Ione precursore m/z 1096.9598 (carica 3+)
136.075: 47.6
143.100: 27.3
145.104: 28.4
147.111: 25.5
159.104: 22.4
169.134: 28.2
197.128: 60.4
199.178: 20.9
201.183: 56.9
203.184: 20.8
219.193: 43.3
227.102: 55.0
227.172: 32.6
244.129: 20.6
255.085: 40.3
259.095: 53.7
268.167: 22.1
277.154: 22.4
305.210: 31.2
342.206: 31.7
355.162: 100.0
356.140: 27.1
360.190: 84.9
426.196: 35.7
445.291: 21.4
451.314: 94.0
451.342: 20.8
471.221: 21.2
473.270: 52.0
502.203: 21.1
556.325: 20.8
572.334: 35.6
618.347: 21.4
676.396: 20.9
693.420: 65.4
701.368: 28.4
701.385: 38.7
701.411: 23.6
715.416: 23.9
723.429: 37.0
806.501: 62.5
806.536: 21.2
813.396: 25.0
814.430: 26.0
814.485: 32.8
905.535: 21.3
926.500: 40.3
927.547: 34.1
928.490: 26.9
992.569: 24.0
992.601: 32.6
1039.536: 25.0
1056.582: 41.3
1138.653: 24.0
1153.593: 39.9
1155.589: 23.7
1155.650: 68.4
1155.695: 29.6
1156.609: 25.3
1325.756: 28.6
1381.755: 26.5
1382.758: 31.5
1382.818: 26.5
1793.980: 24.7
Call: LLEPVYLVEIQAPEQALGGIYSVLNQK[+304.2054], probability 0.90
Mods: an iTRAQ 8-plex tag on K27
Chemical formula: C145[13C]7H246N35[15N]O44
Precursor error: +7.7 ppm
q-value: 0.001
Peak annotations:
mz,ion
136.075,immonium Y
199.178,a2+
227.172,b2+
305.210,intact tag
355.162,int PEQ
360.190,int PVY
426.196,int QAPE
451.314,y1+
473.270,int PVYL
676.396,y3-NH3+
693.420,y3+
701.385,int PVYLVE
715.416,b6+
806.501,y4+
927.547,b8+
992.601,y6+
1056.582,b9+
1138.653,y7-NH3+
1155.650,y7+
1325.756,y9+
1382.818,y10+
1793.980,b16+

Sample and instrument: Organism(s): Arachis hypogaea. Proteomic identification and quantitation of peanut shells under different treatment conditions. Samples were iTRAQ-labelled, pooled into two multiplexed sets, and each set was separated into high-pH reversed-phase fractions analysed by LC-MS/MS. Sample conditions: run type: fraction series; material: shell; extract: high-pH reversed-phase peptide fraction; itraq channels: mixed treatment conditions. Digest: trypsin. Instrument | TripleTOF 5600.